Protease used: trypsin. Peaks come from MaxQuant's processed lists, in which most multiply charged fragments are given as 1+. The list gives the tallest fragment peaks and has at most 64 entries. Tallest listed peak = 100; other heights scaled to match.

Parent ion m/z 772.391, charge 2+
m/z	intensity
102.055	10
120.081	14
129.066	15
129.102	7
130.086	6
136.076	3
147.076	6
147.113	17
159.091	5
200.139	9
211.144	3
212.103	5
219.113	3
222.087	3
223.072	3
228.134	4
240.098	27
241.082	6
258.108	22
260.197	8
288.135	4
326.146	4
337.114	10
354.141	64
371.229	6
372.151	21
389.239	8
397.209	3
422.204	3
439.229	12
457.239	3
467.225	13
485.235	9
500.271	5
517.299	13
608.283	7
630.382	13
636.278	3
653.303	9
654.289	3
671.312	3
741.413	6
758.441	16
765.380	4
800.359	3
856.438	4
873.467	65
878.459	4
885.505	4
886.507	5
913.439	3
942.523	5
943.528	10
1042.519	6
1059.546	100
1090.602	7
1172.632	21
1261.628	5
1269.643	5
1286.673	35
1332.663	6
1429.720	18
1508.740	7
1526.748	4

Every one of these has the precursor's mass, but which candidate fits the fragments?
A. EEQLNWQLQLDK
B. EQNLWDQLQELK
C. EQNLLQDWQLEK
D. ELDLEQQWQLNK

Pick B, EQNLWDQLQELK.

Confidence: 99%
Fragment matches:
a1 102.055
y1-H2O 129.102
y1-NH3 130.086
y1 147.113
W immonium 159.091
int(NL-CO) 200.139
int(NL) 228.134
b2-H2O 240.098
b2-NH3 241.082
b2 258.108
y2 260.197
b3-H2O 354.141
y3-H2O 371.229
b3 372.151
y3 389.239
a4 457.239
b4-H2O 467.225
b4 485.235
y4-NH3 500.271
y4 517.299
y5 630.382
b5-H2O 653.303
b5-NH3 654.289
b5 671.312
y6-NH3 741.413
y6 758.441
y7-NH3 856.438
y7 873.467
y8-NH3 1042.519
y8 1059.546
y9 1172.632
y10-NH3 1269.643
y10 1286.673